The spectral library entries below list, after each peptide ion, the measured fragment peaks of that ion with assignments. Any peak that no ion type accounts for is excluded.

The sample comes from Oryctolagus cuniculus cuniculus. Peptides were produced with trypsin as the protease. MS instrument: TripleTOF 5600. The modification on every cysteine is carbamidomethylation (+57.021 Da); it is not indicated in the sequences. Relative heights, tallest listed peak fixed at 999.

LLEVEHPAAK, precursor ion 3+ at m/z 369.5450
102.055/184 <Imm-E>; 110.071/260 <Imm-H>; 129.103/270 <y1-H2O>; 130.086/190 <y1-NH3>; 147.112/234 <y1>; 169.097/157 <PA internal>;
199.182/442 <a2>; 200.137/63 <y2-H2O>; 201.123/418 <y2-NH3>; 218.149/364 <y2>; 227.176/78 <b2>; 235.117/100 <HP internal>;
240.133/186 <PAA internal>; 267.111/274 <EH internal>; 289.187/200 <y3>; 348.170/67 <VEH-H2O internal>; 366.177/116 <VEH internal>; 377.195/97 <HPAA internal>;
386.239/999 <y4>; 431.726/257 <y8-H2O++>; 432.211/63 <y8-NH3++>; 440.730/80 <y8++>; 495.220/72 <EVEH internal>; 523.304/216 <y5>;
634.333/98 <y6-H2O>; 652.348/387 <y6>; 751.415/314 <y7>; 862.455/72 <y8-H2O>; 880.441/96 <y8>
Chance of being right: 0.99

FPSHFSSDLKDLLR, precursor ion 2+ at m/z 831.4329
110.070/366 <Imm-H>; 120.081/198 <Imm-F>; 175.118/198 <y1>; 201.121/55 <DL-CO internal>; 217.132/85 <a2>; 225.100/260 <SH internal>;
229.119/71 <DL internal>; 245.125/93 <b2>; 271.176/71 <y2-NH3>; 288.201/63 <y2>; 314.153/79 <b3-H2O>; 322.151/92 <PSH internal>;
401.287/626 <y3>; 441.226/234 <a4>; 451.216/72 <b4-H2O>; 469.221/108 <b4>; 516.312/139 <y4>; 627.384/79 <y5-NH3>;
644.412/110 <y5>; 709.377/55 <y12++>; 757.495/364 <y6>; 757.909/133 <y13++>; 872.514/64 <y7>; 959.555/250 <y8>;
1028.594/65 <y9-H2O>; 1046.583/822 <y9>; 1193.650/999 <y10>; 1330.708/204 <y11>; 1399.733/79 <y12-H2O>; 1417.743/278 <y12>
Chance of being right: 0.99